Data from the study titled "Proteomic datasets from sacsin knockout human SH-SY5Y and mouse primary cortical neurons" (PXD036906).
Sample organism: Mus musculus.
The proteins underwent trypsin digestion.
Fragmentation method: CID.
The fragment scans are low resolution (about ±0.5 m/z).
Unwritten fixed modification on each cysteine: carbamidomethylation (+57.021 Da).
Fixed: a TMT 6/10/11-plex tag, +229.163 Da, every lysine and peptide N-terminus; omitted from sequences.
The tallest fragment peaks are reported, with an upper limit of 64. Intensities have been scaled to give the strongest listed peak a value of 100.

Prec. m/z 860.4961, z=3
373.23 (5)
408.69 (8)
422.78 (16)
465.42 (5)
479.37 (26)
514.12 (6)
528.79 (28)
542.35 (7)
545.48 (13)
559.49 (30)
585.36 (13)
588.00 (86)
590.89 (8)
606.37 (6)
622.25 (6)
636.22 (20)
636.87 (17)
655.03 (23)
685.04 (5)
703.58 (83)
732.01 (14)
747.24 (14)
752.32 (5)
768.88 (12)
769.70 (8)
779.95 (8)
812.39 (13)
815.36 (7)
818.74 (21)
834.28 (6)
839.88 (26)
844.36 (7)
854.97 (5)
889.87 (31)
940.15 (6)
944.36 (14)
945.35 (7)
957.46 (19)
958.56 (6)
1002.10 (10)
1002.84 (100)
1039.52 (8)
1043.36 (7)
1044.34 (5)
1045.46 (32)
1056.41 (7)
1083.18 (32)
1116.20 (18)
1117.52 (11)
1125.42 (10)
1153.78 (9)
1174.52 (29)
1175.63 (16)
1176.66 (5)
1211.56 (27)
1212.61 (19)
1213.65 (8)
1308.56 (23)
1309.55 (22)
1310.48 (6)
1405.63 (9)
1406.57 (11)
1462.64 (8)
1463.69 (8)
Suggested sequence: KGTVLCGPPPAVENASLVGVR
Match probability: 0.99
Lower-ranked matches: -
Modified residues: only the fixed ones
Formula: C108[13C]8H197N29[15N]2O32S
Calculated monoisotopic mass: 2578.4671 Da
Share of listed intensity explained: 59%
Cleavages seen: 13 of 20
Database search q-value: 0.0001
Protein match: Neurocan core protein (Ncan, P55066)
Location: 1162-1182
Species: Mus musculus
Observed mass: 2578.466 Da
Order not shown by the fragments: K1-T3, P10-A11, A15-V18, V20-R21
Fragment assignments: 815.36 is y8, 944.36 is y9, 1043.36 is y10, 1211.56 is y12, 606.37 is y12++, 1308.56 is y13, 655.03 is y13++, 1405.63 is y14, 703.58 is y14++, 1462.64 is y15, 732.01 is y15++, 812.39 is y16++, 373.23 is b3++, 844.36 is b4, 422.78 is b4++, 957.46 is b5, 479.37 is b5++, 1117.52 is b6, 559.49 is b6++, 1174.52 is b7, 588.00 is b7++, 636.22 is b8++, 768.88 is b11++, 818.74 is b12++, 940.15 is b14++, 1125.42 is b18++, 1153.78 is b19++, 1116.20 is b18-H2O++, 945.35 is y9 isotope, 958.56 is b5 isotope, 1044.34 is y10 isotope, 1175.63 is b7 isotope, 1212.61 is y12 isotope, 1309.55 is y13 isotope, 1463.69 is y15 isotope